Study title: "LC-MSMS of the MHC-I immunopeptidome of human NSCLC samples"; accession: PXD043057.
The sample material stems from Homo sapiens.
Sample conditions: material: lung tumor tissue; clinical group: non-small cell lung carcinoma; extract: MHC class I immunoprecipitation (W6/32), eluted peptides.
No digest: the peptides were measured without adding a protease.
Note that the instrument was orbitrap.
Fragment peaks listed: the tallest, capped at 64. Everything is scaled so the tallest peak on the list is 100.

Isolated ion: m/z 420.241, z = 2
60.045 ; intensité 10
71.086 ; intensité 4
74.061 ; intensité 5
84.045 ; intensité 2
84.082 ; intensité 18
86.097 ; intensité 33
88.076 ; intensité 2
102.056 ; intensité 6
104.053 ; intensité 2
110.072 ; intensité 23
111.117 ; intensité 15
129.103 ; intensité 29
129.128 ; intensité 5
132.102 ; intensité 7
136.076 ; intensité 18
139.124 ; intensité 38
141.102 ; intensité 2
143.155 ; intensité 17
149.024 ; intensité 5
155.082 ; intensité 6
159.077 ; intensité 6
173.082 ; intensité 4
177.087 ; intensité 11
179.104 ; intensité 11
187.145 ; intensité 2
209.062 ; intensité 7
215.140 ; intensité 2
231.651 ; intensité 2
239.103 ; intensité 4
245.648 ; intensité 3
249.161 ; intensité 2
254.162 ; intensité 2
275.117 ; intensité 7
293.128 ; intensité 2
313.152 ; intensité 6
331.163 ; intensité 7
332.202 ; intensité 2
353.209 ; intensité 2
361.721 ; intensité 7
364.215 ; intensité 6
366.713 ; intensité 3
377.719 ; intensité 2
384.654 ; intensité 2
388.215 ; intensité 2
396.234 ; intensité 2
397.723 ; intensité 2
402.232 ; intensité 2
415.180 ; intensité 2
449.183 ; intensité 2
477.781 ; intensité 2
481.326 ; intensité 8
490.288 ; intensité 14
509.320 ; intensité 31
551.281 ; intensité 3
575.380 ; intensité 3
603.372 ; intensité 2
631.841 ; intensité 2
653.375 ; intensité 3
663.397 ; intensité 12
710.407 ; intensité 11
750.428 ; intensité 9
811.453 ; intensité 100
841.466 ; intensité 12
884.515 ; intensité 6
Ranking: {"APRALPGSA": "98%"}
Modified residues: none
Intensity explained: 25%
Bond coverage: 4 of 8
From protein: RELT-like protein 1 (RELL1, Q8IUW5)
Location: 2-10
Observed mass: 838.467 Da
Residues whose order the peaks leave open: A1-A4, P6-G7
Fragment annotation:
| m/z | ion |
|---|---|
| 86.097 | immonium L/I |
| 509.320 | b(5) |
| 663.397 | b(7) |
| 177.087 | y(2) |
| 60.045 | immonium S |
| 750.428 | b(8) |
| 481.326 | a(5) |
| 331.163 | y(4) |
| 313.152 | y(4)-H2O |
| 159.077 | y(2)-H2O |
| 653.375 | y(7)-H2O |
| 366.713 | b(8)-H2O(2+) |
| 332.202 | b(7)(2+) |
| 396.234 | b(4) |
| 141.102 | a(2) |